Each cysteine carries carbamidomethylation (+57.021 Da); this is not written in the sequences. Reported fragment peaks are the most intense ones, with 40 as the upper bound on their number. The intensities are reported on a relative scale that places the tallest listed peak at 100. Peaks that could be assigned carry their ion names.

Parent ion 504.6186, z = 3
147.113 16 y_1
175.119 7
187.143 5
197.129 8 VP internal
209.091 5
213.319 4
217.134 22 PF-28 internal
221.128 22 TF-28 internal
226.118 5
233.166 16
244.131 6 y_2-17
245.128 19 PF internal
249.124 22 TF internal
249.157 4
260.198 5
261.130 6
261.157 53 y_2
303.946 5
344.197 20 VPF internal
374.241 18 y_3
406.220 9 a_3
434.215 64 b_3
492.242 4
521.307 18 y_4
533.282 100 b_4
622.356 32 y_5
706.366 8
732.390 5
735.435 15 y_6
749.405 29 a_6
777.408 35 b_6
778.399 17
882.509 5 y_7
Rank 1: RYNVPFLTFINK
Match confidence: secure, 99%
Mods: none | Elemental formula: C73H110N18O17 | Calculated monoisotopic mass: 1510.8296 Da | Species: Homo sapiens | Measured neutral mass: 1510.834 Da | Residues whose order the peaks leave open: R1-N3

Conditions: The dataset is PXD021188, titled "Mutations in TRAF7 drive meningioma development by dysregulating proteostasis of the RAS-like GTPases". Sample organism: Homo sapiens. Experimental condition: material: primary meningeal cells; extract: tryptic digest, total proteome. Protease used: trypsin. Spectrometer: Q Exactive HF.